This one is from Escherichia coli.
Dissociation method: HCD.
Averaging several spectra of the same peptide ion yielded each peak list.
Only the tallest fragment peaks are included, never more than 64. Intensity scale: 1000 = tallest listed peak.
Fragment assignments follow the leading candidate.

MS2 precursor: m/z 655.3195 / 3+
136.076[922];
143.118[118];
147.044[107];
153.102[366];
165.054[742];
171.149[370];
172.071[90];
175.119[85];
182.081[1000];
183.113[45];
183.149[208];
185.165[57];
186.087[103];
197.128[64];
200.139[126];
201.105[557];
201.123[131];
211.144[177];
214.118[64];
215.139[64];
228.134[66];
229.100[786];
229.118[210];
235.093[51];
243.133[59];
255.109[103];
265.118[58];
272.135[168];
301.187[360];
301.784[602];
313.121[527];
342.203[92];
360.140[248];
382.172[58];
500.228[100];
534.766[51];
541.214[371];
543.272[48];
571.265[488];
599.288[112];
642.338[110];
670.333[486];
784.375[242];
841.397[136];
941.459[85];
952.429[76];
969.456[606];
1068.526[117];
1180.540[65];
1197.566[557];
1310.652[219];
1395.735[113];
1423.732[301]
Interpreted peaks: 182.081 [y(1) +Y]; 313.121 [y(2) +M]; 541.214 [y(4) +PM]; 272.135 [b(2) +DR]; 500.228 [b(4) +PM]; 571.265 [b(5) +A]; 670.333 [b(6) +V]; 784.375 [b(7) +N]; 841.397 [b(8) +G]; 969.456 [b(9) +Q]; 1068.526 [b(10) +V]; 534.766 [b(10)^2+]; 1197.566 [b(11) +E]; 599.288 [b(11)^2+]; 1310.652 [b(12) +I]; 1423.732 [b(13) +L]; 255.109 [b(2)-NH3]; 952.429 [b(9)-NH3]; 543.272 [a(5)]; 642.338 [a(6)]; 941.459 [a(9)]; 1395.735 [a(13)]; 172.071 [internal-NG]; 183.149 [internal-LP-CO]; 186.087 [internal-GQ]; 200.139 [internal-QV-CO]; 201.105 [internal-PM-CO]; 201.123 [internal-VE-CO]; 211.144 [internal-LP]; 214.118 [internal-VN]; 215.139 [internal-EI-CO]; 228.134 [internal-QV]; 229.100 [internal-PM]; 229.118 [internal-VE]; 243.133 [internal-EI]; 342.203 [internal-VEI]; 360.140 [internal-PMM]; 136.076 [imm. Y]
Potential peptides:
* DRPMAVNGQVEILPMMY (confidence 99%)
Calculated monoisotopic mass: 1962.9366 Da; Backbone bonds with an ion: 13 of 16; Protein match: Dihydrolipoyllysine-residue succinyltransferase component of 2-oxoglutarate dehydrogenase complex (sucB, P0AFG6); Protein's organism: Escherichia coli; Residues the ladder does not order: D1-R2, P3-M4, P14-M15